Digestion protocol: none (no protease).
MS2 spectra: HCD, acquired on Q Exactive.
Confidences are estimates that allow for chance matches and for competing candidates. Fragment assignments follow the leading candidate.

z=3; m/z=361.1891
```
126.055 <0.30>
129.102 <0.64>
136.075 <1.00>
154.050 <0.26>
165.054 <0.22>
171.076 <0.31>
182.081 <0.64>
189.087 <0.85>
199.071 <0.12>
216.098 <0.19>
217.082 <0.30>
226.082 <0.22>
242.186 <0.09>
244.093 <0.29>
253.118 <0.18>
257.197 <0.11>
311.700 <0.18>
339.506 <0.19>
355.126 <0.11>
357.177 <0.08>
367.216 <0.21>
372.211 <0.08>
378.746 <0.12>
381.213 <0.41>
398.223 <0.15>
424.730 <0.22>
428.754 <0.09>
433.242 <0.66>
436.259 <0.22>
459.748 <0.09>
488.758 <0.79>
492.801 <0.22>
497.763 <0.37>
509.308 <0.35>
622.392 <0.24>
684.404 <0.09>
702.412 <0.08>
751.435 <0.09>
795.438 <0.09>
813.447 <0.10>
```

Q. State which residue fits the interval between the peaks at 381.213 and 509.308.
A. Taking the difference yields 128.095, in agreement with lysine (K), residue mass 128.095.

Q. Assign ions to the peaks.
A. y(1) at 182.081, y(2) at 253.118, y(3) at 381.213, y(4) at 509.308, y(5) at 622.392, y(5) 2+ at 311.700, y(6) at 751.435, y(7) 2+ at 433.242, y(8) 2+ at 497.763, b(2) at 217.082, y(6)-H2O 2+ at 367.216, y(7)-NH3 2+ at 424.730, y(8)-H2O 2+ at 488.758, b(2)-H2O at 199.071, a(2) at 189.087, internal EN-CO at 216.098, internal EN-H2O at 226.082, internal LK at 242.186, internal EN at 244.093, internal KK at 257.197, internal NEL at 357.177, imm. Y at 136.075

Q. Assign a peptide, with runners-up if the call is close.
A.
- SENELKKAY 99%

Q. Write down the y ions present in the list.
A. y1, y2, y3, y4, y5, y6, y7 and y8.

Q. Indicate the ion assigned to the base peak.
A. For m/z 136.075, the assignment is imm. Y: the immonium ion of tyrosine.

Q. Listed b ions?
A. b2.